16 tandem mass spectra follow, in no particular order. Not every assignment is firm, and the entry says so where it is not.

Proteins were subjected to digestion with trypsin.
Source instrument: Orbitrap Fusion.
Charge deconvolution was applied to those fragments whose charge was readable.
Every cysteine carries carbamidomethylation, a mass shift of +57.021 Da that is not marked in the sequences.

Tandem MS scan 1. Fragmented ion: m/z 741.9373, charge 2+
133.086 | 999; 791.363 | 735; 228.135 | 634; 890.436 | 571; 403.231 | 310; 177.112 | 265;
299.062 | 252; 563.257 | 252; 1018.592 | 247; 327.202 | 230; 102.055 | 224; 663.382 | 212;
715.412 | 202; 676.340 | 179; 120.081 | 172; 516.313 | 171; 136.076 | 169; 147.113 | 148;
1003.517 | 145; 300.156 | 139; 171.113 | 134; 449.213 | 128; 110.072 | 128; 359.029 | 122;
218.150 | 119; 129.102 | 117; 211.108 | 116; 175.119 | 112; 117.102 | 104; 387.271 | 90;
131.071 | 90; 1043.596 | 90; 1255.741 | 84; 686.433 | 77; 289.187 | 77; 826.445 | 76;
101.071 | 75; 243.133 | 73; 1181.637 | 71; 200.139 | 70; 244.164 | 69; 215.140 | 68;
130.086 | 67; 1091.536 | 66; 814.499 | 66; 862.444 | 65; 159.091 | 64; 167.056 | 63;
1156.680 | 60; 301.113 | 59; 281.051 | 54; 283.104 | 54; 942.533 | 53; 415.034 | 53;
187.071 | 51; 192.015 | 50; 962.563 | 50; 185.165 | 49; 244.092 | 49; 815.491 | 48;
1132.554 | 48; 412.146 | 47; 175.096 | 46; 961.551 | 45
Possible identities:
- VQVITVQPTIAWK, secure, 98%
Mods: none
Intensity explained: 22%
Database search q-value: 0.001
Peaks accounted for:
101.071 → imm Q
129.102 → y1-18
130.086 → y1-17
147.113 → y1
159.091 → imm W
200.139 → a2
211.108 → b2-17
228.135 → b2
327.202 → b3
715.412 → y6
826.445 → y7-17
942.533 → y8
1043.596 → y9
1156.680 → y10
1255.741 → y11

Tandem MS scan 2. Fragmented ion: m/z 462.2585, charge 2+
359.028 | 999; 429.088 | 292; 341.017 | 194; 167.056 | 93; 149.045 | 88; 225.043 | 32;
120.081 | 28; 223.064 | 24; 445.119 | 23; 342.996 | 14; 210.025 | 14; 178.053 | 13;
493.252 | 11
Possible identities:
- LAFVFNGR, uncertain, 60%
- something else, uncertain, 40%
Peaks accounted for:
120.081 → imm F
493.252 → y4

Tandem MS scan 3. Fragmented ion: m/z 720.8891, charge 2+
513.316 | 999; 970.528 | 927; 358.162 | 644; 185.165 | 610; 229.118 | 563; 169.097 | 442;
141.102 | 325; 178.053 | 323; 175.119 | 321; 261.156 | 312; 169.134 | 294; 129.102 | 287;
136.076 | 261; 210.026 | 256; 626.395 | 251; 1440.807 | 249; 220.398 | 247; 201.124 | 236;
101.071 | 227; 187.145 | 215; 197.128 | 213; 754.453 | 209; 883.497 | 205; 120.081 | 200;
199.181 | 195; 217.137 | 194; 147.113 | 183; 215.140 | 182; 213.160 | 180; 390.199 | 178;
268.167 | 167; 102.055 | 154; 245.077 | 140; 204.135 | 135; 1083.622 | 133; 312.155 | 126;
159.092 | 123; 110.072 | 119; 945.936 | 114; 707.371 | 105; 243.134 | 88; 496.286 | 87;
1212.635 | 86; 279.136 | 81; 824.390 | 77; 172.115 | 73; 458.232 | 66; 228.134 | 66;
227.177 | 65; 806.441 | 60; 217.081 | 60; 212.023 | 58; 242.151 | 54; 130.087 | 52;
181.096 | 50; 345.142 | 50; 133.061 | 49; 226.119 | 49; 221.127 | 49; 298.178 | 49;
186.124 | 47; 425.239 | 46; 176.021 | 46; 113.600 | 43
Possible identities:
- LDELSEQLPQLR, secure, 99%
Mods: none
Intensity explained: 40%
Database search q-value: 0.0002
Peaks accounted for:
101.071 → imm Q
102.055 → imm E
175.119 → y1
201.124 → a2
229.118 → b2
345.142 → int SEQ
358.162 → b3
496.286 → y4-17
513.316 → y4
626.395 → y5
754.453 → y6
883.497 → y7
970.528 → y8
1083.622 → y9
1212.635 → y10

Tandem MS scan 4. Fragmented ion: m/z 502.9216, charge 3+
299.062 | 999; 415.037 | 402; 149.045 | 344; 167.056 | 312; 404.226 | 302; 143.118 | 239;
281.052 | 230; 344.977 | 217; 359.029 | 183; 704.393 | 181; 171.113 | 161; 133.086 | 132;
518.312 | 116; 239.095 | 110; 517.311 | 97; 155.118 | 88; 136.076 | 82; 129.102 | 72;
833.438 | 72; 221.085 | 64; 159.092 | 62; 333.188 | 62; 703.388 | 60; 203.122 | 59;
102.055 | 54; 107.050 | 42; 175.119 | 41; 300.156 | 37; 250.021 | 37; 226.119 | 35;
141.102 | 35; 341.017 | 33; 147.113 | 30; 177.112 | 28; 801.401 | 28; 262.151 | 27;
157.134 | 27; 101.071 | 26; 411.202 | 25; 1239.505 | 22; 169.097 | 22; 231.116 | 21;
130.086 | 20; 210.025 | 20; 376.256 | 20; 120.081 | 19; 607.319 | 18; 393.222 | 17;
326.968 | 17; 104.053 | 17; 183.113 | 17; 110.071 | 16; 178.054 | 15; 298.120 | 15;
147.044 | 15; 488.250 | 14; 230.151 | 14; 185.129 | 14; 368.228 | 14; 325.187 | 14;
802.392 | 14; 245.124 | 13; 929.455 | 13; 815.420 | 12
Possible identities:
- VMALYQGHVDFAR, probable, 90%
Mods: none
Intensity explained: 6%
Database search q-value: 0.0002
Peaks accounted for:
101.071 → imm Q
104.053 → imm M
110.071 → imm H
120.081 → imm F
136.076 → imm Y
175.119 → y1
203.122 → a2
231.116 → b2
393.222 → y3
607.319 → y5
801.401 → y7
929.455 → y8

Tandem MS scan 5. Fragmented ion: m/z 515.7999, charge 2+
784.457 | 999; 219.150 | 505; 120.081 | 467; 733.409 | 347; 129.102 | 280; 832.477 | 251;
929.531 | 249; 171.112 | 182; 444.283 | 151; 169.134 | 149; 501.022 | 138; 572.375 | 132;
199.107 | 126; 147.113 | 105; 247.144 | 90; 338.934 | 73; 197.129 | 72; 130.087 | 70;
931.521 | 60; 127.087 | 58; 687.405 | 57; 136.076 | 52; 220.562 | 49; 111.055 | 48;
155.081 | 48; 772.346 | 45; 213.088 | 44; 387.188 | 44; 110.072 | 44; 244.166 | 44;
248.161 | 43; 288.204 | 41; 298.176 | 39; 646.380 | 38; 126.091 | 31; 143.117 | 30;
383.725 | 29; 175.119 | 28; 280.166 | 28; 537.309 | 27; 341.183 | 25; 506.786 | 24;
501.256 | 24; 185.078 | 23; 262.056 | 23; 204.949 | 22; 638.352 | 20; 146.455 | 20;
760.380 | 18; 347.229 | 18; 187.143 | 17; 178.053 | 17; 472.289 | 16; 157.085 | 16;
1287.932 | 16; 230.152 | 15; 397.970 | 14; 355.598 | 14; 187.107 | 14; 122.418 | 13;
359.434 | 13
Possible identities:
- VFPDKPVTK, secure, 99%
Mods: none
Intensity explained: 60%
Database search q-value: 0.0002
Peaks accounted for:
120.081 → imm F
129.102 → y1-18
130.087 → y1-17
147.113 → y1
169.134 → int PV-28
197.129 → int PV
213.088 → int PD
219.150 → a2
230.152 → y2-18
247.144 → b2
248.161 → y2
280.166 → int PVT-18
298.176 → int PVT
341.183 → int PDK
347.229 → y3
383.725 → y7-18^2
444.283 → y4
572.375 → y5
638.352 → int PDKPVT
687.405 → y6
784.457 → y7
931.521 → y8

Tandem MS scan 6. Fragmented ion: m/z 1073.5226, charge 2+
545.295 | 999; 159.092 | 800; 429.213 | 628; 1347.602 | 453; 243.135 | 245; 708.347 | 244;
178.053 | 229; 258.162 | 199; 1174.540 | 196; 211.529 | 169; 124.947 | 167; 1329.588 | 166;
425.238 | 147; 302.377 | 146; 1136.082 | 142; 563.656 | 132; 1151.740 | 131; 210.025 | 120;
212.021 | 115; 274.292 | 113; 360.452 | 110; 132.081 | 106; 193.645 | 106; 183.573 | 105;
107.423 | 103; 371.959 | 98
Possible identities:
- LEWVASISSGGSTYYPDSVK, probable, 90%
Mods: none
Intensity explained: 57%
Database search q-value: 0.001
Peaks accounted for:
159.092 → imm W
243.135 → b2
429.213 → b3
545.295 → y5
708.347 → y6
1329.588 → y13-18
1347.602 → y13

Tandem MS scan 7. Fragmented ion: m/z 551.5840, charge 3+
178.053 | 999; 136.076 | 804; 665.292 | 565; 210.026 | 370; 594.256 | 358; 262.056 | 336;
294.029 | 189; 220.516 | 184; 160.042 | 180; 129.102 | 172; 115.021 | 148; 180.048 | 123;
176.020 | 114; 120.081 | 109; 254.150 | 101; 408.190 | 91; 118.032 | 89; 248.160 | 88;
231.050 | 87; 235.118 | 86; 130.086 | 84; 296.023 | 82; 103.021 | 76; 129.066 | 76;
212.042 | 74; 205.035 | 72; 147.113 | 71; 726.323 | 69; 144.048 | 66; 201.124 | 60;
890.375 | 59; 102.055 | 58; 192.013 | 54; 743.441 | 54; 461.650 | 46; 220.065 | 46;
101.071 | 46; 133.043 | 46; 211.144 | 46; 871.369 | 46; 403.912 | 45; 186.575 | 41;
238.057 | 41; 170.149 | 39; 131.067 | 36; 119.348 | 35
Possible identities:
- GGTPHFEYVAGECTK, probable, 90%
Mods: only the fixed ones
Intensity explained: 38%
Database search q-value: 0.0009
Peaks accounted for:
102.055 → imm E
120.081 → imm F
129.102 → y1-18
130.086 → y1-17
133.043 → imm C(cam)
136.076 → imm Y
147.113 → y1
248.160 → y2
408.190 → y3
594.256 → y5
665.292 → y6
726.323 → b7
871.369 → b8-18

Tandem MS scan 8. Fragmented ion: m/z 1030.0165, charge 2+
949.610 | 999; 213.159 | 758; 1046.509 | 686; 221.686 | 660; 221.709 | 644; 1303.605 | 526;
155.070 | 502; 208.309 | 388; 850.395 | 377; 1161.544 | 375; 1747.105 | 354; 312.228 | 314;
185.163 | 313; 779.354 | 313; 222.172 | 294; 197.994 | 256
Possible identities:
- LVVVDTEAADPVAGLESDMK, probable, 90%
Mods: none
Intensity explained: 47%
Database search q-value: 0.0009
Peaks accounted for:
185.163 → a2
213.159 → b2
312.228 → b3
779.354 → y7
850.395 → y8
1046.509 → y10
1161.544 → y11
1303.605 → y13

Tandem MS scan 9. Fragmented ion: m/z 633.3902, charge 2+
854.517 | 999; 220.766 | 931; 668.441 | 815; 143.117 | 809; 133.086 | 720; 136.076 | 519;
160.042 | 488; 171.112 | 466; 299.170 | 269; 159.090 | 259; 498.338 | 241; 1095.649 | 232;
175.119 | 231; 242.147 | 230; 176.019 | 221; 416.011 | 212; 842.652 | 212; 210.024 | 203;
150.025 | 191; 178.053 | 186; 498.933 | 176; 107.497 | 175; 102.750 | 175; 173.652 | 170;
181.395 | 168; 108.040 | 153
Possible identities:
- AVAGLWGLPLLR, secure, 99%
Mods: none
Intensity explained: 48%
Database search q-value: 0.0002
Peaks accounted for:
143.117 → a2
159.090 → imm W
171.112 → b2
175.119 → y1
242.147 → b3
299.170 → b4
498.338 → y4
668.441 → y6
854.517 → y7
1095.649 → y10

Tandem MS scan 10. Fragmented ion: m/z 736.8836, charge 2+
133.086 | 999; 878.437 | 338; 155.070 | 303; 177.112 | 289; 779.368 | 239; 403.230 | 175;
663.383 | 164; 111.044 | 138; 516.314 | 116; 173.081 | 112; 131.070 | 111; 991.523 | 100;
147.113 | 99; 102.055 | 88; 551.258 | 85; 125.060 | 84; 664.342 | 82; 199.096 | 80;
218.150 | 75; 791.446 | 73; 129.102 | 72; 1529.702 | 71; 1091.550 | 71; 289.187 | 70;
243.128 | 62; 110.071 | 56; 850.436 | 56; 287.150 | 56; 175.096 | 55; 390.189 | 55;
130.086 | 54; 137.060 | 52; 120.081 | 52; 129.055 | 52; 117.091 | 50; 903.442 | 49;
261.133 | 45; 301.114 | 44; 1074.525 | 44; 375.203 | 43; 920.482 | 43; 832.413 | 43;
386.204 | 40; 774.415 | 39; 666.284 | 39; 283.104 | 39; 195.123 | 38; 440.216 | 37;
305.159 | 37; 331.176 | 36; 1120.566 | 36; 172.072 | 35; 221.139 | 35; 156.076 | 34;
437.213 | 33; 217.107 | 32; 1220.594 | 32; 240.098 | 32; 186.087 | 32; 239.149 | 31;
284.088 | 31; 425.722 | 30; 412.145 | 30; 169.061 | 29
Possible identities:
- QTGLGLADEAADALK, uncertain, 60%
- something else, uncertain, 40%
Peaks accounted for:
102.055 → imm E
129.102 → y1-18
130.086 → y1-17
147.113 → y1
440.216 → b5-17
664.342 → y14-17^2
832.413 → y8
903.442 → y9

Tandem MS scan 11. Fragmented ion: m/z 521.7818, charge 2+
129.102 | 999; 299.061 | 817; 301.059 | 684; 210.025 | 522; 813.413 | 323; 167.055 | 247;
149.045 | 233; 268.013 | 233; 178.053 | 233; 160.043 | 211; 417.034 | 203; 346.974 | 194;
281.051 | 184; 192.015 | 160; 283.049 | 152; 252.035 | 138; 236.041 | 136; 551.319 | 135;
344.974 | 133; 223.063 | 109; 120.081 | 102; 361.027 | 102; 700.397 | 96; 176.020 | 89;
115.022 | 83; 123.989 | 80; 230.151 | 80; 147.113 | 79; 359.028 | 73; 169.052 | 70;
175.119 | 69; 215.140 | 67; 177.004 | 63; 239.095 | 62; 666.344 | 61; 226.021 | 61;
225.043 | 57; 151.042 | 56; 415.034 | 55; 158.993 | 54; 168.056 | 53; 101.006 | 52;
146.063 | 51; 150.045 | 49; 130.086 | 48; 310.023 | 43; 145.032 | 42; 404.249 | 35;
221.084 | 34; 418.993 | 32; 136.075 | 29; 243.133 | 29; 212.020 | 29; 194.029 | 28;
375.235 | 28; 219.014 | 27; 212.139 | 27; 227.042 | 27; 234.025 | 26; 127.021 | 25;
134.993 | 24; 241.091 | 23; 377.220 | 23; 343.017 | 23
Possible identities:
- TKFDFGSLK, probable, 90%
Mods: none
Intensity explained: 23%
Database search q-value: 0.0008
Peaks accounted for:
120.081 → imm F
129.102 → y1-18
130.086 → y1-17
147.113 → y1
212.139 → b2-18
230.151 → b2
377.220 → b3
404.249 → y4
551.319 → y5
666.344 → y6
813.413 → y7

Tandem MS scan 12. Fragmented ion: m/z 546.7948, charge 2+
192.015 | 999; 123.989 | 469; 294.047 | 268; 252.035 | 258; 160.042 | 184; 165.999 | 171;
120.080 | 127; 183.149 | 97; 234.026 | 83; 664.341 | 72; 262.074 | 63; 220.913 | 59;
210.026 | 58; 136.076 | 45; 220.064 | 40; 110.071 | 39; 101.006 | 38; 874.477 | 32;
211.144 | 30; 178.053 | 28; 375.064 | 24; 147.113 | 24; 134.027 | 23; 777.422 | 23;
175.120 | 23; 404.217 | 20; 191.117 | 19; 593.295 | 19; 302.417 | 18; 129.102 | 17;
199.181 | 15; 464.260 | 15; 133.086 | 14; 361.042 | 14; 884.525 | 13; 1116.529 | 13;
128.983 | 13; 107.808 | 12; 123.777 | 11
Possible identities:
- FAPLAEAFAR, probable, 90%
Mods: none
Intensity explained: 9%
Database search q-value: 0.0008
Peaks accounted for:
120.080 → imm F
175.120 → y1
191.117 → a2
464.260 → y4
593.295 → y5
664.341 → y6
777.422 → y7
874.477 → y8

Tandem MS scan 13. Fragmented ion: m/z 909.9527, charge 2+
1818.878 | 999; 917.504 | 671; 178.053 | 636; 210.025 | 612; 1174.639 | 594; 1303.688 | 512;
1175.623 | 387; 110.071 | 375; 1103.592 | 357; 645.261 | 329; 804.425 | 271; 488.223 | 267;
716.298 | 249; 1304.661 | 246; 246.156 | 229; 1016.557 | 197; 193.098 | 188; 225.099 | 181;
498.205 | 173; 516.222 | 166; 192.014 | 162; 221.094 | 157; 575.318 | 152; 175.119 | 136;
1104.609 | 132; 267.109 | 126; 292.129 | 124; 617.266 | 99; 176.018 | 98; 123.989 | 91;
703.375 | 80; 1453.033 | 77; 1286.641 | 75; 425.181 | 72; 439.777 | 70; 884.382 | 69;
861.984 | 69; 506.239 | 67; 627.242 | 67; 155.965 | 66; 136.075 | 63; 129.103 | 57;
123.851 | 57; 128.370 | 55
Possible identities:
- GYASHEASVLTQVTEAR, secure, 99%
Mods: none
Intensity explained: 61%
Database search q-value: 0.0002
Peaks accounted for:
110.071 → imm H
136.075 → imm Y
175.119 → y1
193.098 → a2
221.094 → b2
225.099 → int SH
246.156 → y2
267.109 → int HE
292.129 → b3
425.181 → int ASHE
488.223 → a5
498.205 → b5-18
516.222 → b5
575.318 → y5
617.266 → a6
627.242 → b6-18
645.261 → b6
703.375 → y6
716.298 → b7
804.425 → y7
884.382 → b9-18
917.504 → y8
1016.557 → y9
1103.592 → y10
1174.639 → y11
1286.641 → y12-17
1303.688 → y12

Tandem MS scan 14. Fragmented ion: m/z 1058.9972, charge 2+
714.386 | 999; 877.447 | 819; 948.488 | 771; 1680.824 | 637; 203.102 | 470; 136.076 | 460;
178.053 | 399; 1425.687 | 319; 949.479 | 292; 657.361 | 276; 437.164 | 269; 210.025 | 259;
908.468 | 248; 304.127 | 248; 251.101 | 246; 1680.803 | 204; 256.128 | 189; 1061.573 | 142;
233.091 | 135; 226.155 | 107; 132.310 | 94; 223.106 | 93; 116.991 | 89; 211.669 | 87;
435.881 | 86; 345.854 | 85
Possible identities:
- YSADPGTGGSYLAYGPGQVTR, probable, 90%
Mods: none
Intensity explained: 66%
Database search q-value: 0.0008
Peaks accounted for:
136.076 → imm Y
223.106 → a2
233.091 → b2-18
251.101 → b2
256.128 → int PGT
304.127 → b3-18
437.164 → b4
657.361 → y6
714.386 → y7
877.447 → y8
948.488 → y9
1061.573 → y10
1680.824 → y17

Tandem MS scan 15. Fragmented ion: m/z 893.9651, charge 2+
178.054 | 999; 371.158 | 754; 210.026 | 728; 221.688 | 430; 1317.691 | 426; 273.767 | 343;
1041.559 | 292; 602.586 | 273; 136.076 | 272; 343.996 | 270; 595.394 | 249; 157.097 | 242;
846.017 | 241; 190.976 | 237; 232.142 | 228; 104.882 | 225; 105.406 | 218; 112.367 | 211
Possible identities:
- SPADVLYTEESPPLIR, probable, 90%
Mods: none
Intensity explained: 34%
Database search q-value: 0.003
Peaks accounted for:
136.076 → imm Y
157.097 → a2
371.158 → b4
595.394 → y5
1041.559 → y9
1317.691 → y11

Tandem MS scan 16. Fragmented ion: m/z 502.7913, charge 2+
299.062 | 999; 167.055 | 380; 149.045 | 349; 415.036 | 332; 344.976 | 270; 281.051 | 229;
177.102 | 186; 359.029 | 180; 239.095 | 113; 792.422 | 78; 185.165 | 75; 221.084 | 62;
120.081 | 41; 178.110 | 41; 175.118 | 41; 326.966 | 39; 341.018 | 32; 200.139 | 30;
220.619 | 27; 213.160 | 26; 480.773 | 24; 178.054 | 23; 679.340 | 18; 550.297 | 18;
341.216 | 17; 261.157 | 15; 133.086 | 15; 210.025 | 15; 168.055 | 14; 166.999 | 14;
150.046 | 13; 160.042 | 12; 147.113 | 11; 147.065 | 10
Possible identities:
- LVLEEFVR, probable, 90%
Mods: none
Intensity explained: 8%
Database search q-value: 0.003
Peaks accounted for:
120.081 → imm F
175.118 → y1
185.165 → a2
213.160 → b2
550.297 → y4
679.340 → y5
792.422 → y6